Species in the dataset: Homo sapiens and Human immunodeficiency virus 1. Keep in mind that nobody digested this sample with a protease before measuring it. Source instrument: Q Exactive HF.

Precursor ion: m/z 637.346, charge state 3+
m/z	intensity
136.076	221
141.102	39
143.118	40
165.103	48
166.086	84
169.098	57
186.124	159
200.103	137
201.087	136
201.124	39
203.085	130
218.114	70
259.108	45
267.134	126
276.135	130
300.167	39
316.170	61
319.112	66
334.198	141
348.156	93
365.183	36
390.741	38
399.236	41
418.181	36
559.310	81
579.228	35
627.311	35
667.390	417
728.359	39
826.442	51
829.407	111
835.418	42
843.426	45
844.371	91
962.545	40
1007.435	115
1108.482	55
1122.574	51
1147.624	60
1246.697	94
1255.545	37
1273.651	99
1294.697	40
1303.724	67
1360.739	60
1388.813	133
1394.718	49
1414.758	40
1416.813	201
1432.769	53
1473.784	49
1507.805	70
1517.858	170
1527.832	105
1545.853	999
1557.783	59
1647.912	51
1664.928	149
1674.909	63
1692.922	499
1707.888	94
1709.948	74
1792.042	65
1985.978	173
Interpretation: GKNVNAGGHKLGLGLEFQA 0.99
Calculated monoisotopic mass: 1909.0170 Da
Bonds covered: 9 of 18
Protein match: Non-selective voltage-gated ion channel VDAC1 (VDAC1, P21796)
Annotated peaks: 218.114: y2, 365.183: y3, 186.124: b2, 300.167: b3, 399.236: b4, 835.418: b9, 1246.697: b13, 1303.724: b14, 1416.813: b15, 1545.853: b16, 1692.922: b17, 200.103: y2-H2O, 201.087: y2-NH3, 348.156: y3-NH3, 1707.888: y17-NH3, 169.098: b2-NH3, 1527.832: b16-H2O, 1674.909: b17-H2O, 1388.813: a15, 1517.858: a16, 1664.928: a17, 276.135: int FQ